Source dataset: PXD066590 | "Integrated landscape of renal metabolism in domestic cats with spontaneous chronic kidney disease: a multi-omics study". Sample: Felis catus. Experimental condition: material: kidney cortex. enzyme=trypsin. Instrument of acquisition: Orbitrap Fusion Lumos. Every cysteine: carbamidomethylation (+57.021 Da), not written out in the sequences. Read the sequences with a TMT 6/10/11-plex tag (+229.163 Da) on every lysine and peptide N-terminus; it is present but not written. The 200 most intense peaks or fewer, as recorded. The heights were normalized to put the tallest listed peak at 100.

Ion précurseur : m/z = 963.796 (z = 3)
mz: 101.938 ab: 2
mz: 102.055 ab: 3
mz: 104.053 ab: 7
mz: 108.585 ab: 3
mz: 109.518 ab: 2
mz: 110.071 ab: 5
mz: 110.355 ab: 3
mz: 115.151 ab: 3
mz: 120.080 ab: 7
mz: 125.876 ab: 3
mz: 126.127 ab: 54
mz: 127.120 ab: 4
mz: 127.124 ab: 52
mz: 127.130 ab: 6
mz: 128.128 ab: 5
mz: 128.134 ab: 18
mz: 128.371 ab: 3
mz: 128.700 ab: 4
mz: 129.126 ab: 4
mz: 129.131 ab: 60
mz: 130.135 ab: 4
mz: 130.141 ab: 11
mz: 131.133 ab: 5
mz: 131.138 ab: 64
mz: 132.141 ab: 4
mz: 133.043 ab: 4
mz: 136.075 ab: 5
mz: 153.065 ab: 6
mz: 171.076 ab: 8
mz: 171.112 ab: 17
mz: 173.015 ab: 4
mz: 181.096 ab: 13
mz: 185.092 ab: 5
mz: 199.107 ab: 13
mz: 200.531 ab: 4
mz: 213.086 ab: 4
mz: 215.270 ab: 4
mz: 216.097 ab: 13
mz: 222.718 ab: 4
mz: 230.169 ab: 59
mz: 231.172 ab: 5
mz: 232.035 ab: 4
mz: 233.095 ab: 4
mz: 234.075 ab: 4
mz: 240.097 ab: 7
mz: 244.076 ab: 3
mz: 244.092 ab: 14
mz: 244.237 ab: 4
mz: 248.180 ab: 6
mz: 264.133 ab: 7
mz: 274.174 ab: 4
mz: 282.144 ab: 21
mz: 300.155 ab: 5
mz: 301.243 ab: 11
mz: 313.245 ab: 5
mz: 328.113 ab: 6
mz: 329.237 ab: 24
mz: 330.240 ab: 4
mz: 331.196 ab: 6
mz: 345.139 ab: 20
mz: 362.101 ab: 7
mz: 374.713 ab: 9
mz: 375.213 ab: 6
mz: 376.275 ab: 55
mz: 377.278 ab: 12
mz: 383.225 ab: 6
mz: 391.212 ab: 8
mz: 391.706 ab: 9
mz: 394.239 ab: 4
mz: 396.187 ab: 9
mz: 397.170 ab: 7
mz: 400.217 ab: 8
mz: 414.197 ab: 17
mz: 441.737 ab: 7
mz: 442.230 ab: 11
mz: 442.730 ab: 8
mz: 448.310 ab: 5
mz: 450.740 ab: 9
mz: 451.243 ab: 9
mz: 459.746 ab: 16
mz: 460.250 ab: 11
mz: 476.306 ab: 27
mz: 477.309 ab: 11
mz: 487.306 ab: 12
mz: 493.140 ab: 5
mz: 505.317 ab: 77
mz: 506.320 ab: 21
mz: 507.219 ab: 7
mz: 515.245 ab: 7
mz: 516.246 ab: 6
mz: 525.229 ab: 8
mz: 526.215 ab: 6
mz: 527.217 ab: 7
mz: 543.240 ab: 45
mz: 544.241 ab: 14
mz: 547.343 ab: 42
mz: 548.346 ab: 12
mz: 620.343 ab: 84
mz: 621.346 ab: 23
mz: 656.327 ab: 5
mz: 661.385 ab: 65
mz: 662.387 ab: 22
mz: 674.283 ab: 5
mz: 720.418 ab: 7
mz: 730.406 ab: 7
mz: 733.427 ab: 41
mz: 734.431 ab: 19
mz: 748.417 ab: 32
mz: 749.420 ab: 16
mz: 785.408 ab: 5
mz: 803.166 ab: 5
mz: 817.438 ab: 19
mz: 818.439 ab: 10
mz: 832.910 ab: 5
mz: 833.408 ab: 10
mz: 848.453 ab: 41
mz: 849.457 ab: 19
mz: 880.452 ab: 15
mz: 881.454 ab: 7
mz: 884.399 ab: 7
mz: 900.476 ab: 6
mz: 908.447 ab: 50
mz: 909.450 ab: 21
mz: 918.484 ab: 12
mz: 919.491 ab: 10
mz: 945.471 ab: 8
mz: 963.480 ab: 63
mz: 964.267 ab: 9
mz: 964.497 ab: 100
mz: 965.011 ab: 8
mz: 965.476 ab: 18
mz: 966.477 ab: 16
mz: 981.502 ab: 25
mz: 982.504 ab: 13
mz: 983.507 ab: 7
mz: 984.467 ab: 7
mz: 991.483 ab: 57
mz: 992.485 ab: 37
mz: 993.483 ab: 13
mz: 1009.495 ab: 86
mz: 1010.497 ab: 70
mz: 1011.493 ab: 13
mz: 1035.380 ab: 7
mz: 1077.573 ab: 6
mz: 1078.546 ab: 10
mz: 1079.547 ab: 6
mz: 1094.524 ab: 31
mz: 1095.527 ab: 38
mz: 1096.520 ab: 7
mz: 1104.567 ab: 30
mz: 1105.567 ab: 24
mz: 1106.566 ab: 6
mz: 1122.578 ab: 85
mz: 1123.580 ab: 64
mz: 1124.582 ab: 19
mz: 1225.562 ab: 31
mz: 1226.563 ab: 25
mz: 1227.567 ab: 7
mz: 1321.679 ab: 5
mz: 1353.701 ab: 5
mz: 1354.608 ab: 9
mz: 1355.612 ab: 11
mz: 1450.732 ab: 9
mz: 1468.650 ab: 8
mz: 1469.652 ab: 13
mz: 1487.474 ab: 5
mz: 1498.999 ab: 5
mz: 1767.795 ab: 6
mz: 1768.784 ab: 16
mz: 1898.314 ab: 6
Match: VFANSCTLPTTNEMMDDIDEK
Est. probability: 0.99
Competing matches: none in contention
Bonds covered: 17 of 20; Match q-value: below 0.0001; Source protein: Flavin-containing monooxygenase (LOC101086441, A0ABI7WA93); Species: Felis catus; Neutral mass: 2888.366 Da; Order not shown by the fragments: P9-T11, M15-D16
Labelled peaks: y1 = 376.28, y2 = 505.32, y3 = 620.34, y4 = 733.43, y5 = 848.45, y7 = 1094.52, y8 = 1225.56, y9 = 1354.61, y10 = 1468.65, y13 = 1767.80, y13++ = 884.40, b1 = 329.24, b2 = 476.31, b3 = 547.34, b4 = 661.39, b5 = 748.42, b6 = 908.45, b7 = 1009.50, b8 = 1122.58, y2-H2O = 487.31, y6-H2O = 945.47, b5-H2O = 730.41, b8-H2O = 1104.57, a1 = 301.24, a2 = 448.31, a5 = 720.42, a6 = 880.45, a7 = 981.50, int PT-CO = 171.11, int PT-H2O = 181.10, int PT = 199.11, int TN = 216.10, int NE = 244.09, int PTT-H2O = 282.14, int PTT = 300.16, int TNE = 345.14, int MDD = 362.10, int PTTN = 414.20, int MMDD = 493.14, int PTTNE = 543.24, int PTTNEM = 674.28, Imm-E = 102.06, Imm-M = 104.05, Imm-F = 120.08, Imm-C(cam) = 133.04, tag ion = 230.17, tag reporter = 126.13, tag reporter = 127.12, tag reporter = 127.12, tag reporter = 127.13, tag reporter = 128.13, tag reporter = 128.13, tag reporter = 129.13, tag reporter = 129.13, tag reporter = 130.14, tag reporter = 130.14, tag reporter = 131.13, tag reporter = 131.14, tag reporter iso1 = 132.14, tag ion iso1 = 231.17, b1 iso1 = 330.24, y1 iso1 = 377.28, b2 iso1 = 477.31, y2 iso1 = 506.32, int PTTNE iso1 = 544.24, b3 iso1 = 548.35, y3 iso1 = 621.35, b4 iso1 = 662.39, y4 iso1 = 734.43, b5 iso1 = 749.42, y5 iso1 = 849.46, a6 iso1 = 881.45, b6 iso1 = 909.45, a7 iso1 = 982.50, a7 iso2 = 983.51, b7 iso1 = 1010.50, b7 iso2 = 1011.49, y7 iso1 = 1095.53, b8-H2O iso1 = 1105.57, b8-H2O iso2 = 1106.57, b8 iso1 = 1123.58, b8 iso2 = 1124.58, y8 iso1 = 1226.56, y8 iso2 = 1227.57, y9 iso1 = 1355.61, y10 iso1 = 1469.65